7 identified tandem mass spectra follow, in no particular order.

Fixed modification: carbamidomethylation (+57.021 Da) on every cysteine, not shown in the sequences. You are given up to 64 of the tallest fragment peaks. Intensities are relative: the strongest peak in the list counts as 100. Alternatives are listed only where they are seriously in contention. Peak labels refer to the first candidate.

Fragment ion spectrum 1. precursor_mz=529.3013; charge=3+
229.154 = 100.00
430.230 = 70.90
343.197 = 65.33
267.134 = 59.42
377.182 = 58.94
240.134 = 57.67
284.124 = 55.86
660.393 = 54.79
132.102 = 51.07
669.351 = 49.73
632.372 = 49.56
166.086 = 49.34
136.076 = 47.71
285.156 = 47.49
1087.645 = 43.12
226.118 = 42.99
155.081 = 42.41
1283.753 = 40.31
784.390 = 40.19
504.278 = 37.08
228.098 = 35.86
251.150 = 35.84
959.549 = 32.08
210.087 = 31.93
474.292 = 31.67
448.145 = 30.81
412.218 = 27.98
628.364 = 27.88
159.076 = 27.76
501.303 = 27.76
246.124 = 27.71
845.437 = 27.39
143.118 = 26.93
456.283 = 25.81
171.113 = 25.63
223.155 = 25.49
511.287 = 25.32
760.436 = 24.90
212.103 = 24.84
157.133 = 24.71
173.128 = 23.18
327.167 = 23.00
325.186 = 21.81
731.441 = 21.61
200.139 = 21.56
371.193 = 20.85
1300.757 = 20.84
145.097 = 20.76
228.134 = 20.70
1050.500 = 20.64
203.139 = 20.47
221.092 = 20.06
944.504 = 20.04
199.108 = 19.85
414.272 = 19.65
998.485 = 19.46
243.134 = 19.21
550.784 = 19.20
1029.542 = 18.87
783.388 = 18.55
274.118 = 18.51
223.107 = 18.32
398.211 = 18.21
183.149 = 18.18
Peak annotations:
y5: 632.372
y9: 1087.645
y4: 504.278
y8: 959.549
y6: 731.441
y11: 1300.757
Candidates, best first:
1. DGINVKDIVKVERT - high
Molecular formula: C68H120N20O23
Precursor error: -0.9 ppm
Backbone bonds with an ion: 6 of 13
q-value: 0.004

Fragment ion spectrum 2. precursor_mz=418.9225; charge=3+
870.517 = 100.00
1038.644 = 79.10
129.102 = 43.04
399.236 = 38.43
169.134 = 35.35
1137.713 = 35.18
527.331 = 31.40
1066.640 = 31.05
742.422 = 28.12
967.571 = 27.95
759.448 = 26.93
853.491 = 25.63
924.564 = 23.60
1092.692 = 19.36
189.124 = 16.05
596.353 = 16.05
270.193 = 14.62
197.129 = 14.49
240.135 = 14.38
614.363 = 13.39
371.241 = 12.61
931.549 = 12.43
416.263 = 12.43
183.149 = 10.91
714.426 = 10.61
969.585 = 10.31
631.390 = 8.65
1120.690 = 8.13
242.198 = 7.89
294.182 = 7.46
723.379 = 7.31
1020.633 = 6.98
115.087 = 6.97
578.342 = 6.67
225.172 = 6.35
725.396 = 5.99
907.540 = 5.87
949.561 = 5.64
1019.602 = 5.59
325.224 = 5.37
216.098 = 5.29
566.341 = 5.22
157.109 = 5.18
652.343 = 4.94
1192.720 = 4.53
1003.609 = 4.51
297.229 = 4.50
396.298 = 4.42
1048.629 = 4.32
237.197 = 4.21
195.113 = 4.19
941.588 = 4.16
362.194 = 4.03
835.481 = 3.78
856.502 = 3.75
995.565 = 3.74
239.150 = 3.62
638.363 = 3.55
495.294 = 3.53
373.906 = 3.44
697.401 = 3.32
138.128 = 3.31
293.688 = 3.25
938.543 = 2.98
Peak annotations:
b7: 870.517
a9: 1038.644
b3: 399.236
internal PV-CO: 169.134
b4: 527.331
b9: 1066.640
b6: 742.422
b8: 967.571
b7-NH3: 853.491
y2: 189.124
b5-H2O: 596.353
b2: 270.193
internal PV: 197.129
b5: 614.363
a3: 371.241
a6: 714.426
a2: 242.198
b6-NH3: 725.396
b8-H2O: 949.561
internal KPV: 325.224
internal SQ: 216.098
b9-H2O: 1048.629
Candidates, best first:
1. RIEKSQKPVVA - very high
Molecular formula: C55H99N17O16
Precursor error: +0.1 ppm
Backbone bonds with an ion: 8 of 10
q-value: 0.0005

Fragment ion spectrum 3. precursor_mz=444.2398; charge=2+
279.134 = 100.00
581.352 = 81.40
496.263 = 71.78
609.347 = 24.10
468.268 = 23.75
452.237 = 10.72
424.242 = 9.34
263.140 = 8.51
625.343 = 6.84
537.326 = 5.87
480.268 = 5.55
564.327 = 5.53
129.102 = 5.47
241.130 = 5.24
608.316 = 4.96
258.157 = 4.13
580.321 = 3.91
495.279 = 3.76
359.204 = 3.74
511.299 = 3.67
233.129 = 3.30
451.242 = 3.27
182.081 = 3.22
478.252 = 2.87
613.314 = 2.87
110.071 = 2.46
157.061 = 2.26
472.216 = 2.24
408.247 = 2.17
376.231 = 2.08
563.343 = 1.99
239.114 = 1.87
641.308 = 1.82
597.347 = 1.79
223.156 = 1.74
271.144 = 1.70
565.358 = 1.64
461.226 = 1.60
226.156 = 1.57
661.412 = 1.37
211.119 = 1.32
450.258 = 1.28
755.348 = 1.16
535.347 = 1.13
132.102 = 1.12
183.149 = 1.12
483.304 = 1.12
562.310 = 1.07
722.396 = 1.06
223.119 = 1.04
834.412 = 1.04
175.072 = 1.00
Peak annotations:
y2: 279.134
a5: 581.352
b4: 496.263
b5: 609.347
a4: 468.268
b2-NH3: 241.130
b2: 258.157
b3: 359.204
y1: 182.081
b4-H2O: 478.252
imm H: 110.071
internal TH: 239.114
internal TH-CO: 211.119
Candidates, best first:
1. TRTHIPY - very high
Molecular formula: C40H62N12O11
Precursor error: -1.2 ppm
Backbone bonds with an ion: 5 of 6
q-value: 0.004

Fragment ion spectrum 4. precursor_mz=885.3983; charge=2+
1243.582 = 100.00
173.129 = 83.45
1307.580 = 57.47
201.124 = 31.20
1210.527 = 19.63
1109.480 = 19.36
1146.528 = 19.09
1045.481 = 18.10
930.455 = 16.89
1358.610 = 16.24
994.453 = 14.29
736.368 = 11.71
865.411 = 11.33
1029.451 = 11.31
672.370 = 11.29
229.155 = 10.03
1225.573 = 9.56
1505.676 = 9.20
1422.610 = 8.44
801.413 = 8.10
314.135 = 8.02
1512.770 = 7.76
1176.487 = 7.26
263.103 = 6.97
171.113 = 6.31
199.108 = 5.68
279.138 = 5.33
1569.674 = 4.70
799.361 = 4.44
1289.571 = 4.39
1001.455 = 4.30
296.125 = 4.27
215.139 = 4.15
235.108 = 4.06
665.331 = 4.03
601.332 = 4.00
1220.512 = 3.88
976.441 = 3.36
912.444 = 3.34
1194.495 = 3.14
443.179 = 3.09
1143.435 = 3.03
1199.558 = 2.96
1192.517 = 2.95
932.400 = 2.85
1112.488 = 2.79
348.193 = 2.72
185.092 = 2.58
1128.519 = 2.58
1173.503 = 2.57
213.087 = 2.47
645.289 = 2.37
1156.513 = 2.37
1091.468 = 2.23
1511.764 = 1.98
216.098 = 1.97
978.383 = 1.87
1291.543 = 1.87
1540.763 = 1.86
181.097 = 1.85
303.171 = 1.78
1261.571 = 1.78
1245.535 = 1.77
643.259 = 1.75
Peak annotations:
y11-CH4SO: 1243.582
a2: 173.129
y11: 1307.580
b2: 201.124
y10: 1210.527
y9: 1109.480
y10-CH4SO: 1146.528
y9-CH4SO: 1045.481
y8-CH4SO: 930.455
y12-CH4SO: 1358.610
y8: 994.453
y6: 736.368
y7: 865.411
y6-CH4SO: 672.370
y13-CH4SO: 1505.676
y12: 1422.610
y7-CH4SO: 801.413
internal DPT: 314.135
internal FD: 263.103
internal PT-CO: 171.113
internal PT: 199.108
y2: 279.138
y13: 1569.674
y11-H2O: 1289.571
internal DPT-H2O: 296.125
y2-CH4SO: 215.139
internal FD-CO: 235.108
y5: 665.331
y5-CH4SO: 601.332
y8-H2O: 976.441
internal PTDE: 443.179
y10-H2O: 1192.517
b3: 348.193
internal DP-CO: 185.092
internal DP: 213.087
y11-H2O++: 645.289
y9-H2O: 1091.468
internal PT-H2O: 181.097
b11: 1261.571
internal PTDEEA: 643.259
Candidates, best first:
1. SIFDPTDEEARTEM(ox)L - very high
Molecular formula: C74H116N18O30S
Precursor error: -0.3 ppm
Backbone bonds with an ion: 11 of 14
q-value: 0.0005

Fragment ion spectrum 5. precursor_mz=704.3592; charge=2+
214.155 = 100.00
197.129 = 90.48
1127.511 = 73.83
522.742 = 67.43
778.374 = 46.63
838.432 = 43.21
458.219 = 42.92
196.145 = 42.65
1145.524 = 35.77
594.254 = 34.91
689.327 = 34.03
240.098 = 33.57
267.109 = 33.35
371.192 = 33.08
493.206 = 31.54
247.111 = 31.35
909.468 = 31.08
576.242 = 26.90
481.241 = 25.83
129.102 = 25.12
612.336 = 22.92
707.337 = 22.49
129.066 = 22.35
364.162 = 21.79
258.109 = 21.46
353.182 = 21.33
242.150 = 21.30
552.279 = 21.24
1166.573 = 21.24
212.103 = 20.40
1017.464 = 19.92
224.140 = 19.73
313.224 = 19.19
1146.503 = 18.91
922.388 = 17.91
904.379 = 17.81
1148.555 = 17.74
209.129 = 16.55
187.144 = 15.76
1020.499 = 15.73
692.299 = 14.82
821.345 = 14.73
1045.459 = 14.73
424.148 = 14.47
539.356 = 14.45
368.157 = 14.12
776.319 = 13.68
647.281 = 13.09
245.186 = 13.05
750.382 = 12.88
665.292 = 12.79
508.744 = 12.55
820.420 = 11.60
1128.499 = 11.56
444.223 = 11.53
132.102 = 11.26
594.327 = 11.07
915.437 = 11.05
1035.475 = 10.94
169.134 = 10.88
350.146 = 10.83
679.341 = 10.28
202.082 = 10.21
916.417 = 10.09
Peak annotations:
a2: 214.155
b9-H2O++: 522.742
b7-H2O: 778.374
y7: 838.432
b8-H2O++: 458.219
b10-H2O: 1145.524
internal PEHET: 594.254
internal EQ-H2O: 240.098
internal EH: 267.109
b3: 371.192
internal PEHE: 493.206
y8: 909.468
b4-H2O: 481.241
y5: 612.336
internal PEHETL: 707.337
internal PEH: 364.162
internal EQ: 258.109
b3-H2O: 353.182
b2: 242.150
b5-H2O: 552.279
y10: 1166.573
b2-H2O: 224.140
b10-NH3: 1146.503
y10-H2O: 1148.555
y9-NH3: 1020.499
b9-NH3: 1045.459
internal HET: 368.157
y2: 245.186
y7-H2O: 820.420
y1: 132.102
y5-H2O: 594.327
b8-H2O: 915.437
internal HET-H2O: 350.146
b8-NH3: 916.417
Candidates, best first:
1. QIEQAPEHETLL - very high
Molecular formula: C61H98N16O22
Precursor error: -0.2 ppm
Backbone bonds with an ion: 7 of 11
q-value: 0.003

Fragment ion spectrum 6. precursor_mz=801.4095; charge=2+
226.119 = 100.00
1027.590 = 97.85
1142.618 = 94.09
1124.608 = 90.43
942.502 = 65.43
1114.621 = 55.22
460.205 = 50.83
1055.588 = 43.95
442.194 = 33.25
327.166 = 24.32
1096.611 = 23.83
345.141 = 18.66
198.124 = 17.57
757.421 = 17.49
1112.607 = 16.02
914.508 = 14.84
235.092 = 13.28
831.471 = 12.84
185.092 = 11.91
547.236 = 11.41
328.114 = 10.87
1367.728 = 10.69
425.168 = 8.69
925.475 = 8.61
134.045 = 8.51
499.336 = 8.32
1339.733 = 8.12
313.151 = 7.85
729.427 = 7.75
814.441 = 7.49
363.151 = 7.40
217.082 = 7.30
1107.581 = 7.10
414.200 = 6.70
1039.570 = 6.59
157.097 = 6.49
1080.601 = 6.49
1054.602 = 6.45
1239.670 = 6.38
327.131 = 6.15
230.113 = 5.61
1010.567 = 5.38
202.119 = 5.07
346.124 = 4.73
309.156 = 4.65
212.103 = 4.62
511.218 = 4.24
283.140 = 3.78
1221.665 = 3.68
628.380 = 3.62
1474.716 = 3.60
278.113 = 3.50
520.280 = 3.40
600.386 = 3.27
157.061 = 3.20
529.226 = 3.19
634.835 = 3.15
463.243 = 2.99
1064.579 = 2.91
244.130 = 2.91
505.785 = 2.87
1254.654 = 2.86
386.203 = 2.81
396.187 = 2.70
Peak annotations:
internal PQ: 226.119
a9: 1027.590
b10: 1142.618
b10-H2O: 1124.608
b8: 942.502
a10: 1114.621
y4: 460.205
b9: 1055.588
y4-H2O: 442.194
internal PQT: 327.166
y3-H2O: 345.141
internal PQ-CO: 198.124
b6: 757.421
a8: 914.508
y2: 235.092
internal SP: 185.092
y5: 547.236
b12: 1367.728
b8-NH3: 925.475
y1: 134.045
b4: 499.336
a12: 1339.733
internal SPQ: 313.151
a6: 729.427
b7: 814.441
y3: 363.151
y2-H2O: 217.082
internal SPQT: 414.200
internal SP-CO: 157.097
b11: 1239.670
internal QT: 230.113
internal QT-CO: 202.119
y3-NH3: 346.124
internal PQT-H2O: 309.156
internal QT-H2O: 212.103
b11-H2O: 1221.665
b5: 628.380
a5: 600.386
y5-H2O: 529.226
b8-NH3++: 463.243
internal GQIS: 386.203
Candidates, best first:
1. KTIREEGQISPQTD - very high
Molecular formula: C66H112N20O26
Precursor error: -0.8 ppm
Backbone bonds with an ion: 10 of 13
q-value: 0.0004

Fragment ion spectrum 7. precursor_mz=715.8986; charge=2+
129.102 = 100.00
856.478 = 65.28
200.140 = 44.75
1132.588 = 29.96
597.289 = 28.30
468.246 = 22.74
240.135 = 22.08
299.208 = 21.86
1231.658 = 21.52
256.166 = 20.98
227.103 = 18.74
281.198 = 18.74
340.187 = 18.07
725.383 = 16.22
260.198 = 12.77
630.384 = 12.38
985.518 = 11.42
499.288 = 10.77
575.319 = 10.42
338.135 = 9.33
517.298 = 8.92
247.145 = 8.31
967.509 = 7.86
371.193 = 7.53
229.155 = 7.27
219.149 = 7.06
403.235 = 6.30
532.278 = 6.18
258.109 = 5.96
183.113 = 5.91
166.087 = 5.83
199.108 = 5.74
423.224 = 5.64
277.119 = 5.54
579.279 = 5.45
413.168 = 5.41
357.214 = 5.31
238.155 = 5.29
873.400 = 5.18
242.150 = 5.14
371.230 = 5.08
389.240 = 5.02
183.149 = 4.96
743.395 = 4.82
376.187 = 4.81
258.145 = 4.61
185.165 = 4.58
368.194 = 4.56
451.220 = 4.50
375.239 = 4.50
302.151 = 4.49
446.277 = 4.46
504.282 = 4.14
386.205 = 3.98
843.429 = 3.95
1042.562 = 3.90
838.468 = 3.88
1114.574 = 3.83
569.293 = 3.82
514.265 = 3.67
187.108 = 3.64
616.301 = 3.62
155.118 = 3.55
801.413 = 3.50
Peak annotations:
y7: 856.478
b2: 200.140
y9: 1132.588
internal PELQE: 597.289
internal PELQ: 468.246
internal EK-H2O: 240.135
b3: 299.208
y10: 1231.658
internal EP: 227.103
b3-H2O: 281.198
internal PEL: 340.187
internal PELQEK: 725.383
y2: 260.198
y5: 630.384
y8: 985.518
y4-H2O: 499.288
b5: 575.319
y4: 517.298
internal VF: 247.145
y8-H2O: 967.509
internal ELQ: 371.193
internal VF-CO: 219.149
internal QE: 258.109
b2-NH3: 183.113
internal EP-CO: 199.108
internal FE: 277.119
internal LQ: 242.150
y3-H2O: 371.230
y3: 389.240
internal VFE: 376.187
internal EK: 258.145
internal QEK-H2O: 368.194
internal KVF: 375.239
b4: 446.277
internal KVFE: 504.282
internal QEK: 386.205
b9: 1042.562
y7-H2O: 838.468
y9-H2O: 1114.574
b7: 801.413
Candidates, best first:
1. AKVFEPELQEKL - very high
Molecular formula: C66H107N15O20
Precursor error: +0.7 ppm
Backbone bonds with an ion: 8 of 11
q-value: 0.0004

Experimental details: Species sampled: Caenorhabditis elegans. Digestion protease: chymotrypsin.